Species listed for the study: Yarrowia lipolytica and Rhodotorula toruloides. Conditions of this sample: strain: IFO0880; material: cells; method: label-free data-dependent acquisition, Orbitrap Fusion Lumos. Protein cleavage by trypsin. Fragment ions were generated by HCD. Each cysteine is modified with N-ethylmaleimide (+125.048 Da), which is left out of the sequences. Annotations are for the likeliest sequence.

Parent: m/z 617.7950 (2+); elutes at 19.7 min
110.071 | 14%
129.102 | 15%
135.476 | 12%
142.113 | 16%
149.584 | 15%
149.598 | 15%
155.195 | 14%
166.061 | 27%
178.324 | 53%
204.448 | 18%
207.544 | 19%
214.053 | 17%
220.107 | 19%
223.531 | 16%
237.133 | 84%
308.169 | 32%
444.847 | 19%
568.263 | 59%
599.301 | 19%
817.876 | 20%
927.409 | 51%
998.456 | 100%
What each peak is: y9+ at 927.409; y10+ at 998.456; y11++ at 568.263; b2+ at 237.133; b3+ at 308.169; y1-H2O+ at 129.102; Imm-H at 110.071
Candidate sequences: {"VHAYYGGGPGEK": "90%"}
Modifications: none
Calculated mass: 1233.5778 Da
Cleavages seen: 3 of 11
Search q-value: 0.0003
Order taken from the database: Y4-K12